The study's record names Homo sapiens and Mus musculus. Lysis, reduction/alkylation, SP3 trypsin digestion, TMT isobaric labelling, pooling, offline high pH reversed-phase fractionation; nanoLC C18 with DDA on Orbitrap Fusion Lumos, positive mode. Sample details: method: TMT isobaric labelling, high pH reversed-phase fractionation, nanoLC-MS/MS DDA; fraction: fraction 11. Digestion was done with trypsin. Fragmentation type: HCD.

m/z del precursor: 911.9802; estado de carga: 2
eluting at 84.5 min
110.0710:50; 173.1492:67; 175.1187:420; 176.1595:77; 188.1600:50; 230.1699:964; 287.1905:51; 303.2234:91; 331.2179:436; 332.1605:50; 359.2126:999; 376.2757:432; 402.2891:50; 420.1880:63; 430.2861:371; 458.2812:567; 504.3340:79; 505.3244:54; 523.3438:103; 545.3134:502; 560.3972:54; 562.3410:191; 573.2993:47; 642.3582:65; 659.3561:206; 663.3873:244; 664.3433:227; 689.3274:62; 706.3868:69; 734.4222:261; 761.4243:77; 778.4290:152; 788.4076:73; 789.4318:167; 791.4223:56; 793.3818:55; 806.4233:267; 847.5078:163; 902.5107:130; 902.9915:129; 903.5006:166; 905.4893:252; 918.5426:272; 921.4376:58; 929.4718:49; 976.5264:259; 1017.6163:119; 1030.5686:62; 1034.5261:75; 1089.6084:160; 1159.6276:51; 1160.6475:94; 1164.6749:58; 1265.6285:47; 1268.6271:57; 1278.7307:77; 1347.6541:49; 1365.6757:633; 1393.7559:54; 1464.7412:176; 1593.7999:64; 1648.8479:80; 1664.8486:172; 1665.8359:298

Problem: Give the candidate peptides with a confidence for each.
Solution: (tmt)-EVPSFLQEGAVFDR [99%]

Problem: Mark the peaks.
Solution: 175.1187 (y1) | 664.3433 (y6) | 793.3818 (y7) | 921.4376 (y8) | 1034.5261 (y9) | 1268.6271 (y11) | 1365.6757 (y12) | 1464.7412 (y13) | 359.2126 (b1) | 458.2812 (b2) | 642.3582 (b4) | 789.4318 (b5) | 902.5107 (b6) | 1030.5686 (b7) | 1159.6276 (b8) | 1648.8479 (b13) | 420.1880 (y3-NH3) | 1347.6541 (y12-H2O) | 331.2179 (a1) | 430.2861 (a2) | 332.1605 (PSF internal) | 573.2993 (PSFLQ internal) | 230.1699 (tag ion)

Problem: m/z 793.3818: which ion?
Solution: You are looking at y7 at m/z 793.3818, which corresponds to the last 7 residues (EGAVFDR), charge 1+.

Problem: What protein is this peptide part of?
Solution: 1-phosphatidylinositol 4,5-bisphosphate phosphodiesterase beta-4 (PLCB4, Q15147, Homo sapiens), residues 12 to 25; it is shared, with other genes numbering 1.

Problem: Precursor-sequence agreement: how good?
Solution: The error is -0.3 ppm relative to the theoretical m/z of 911.9805.

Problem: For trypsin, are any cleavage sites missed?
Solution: Zero.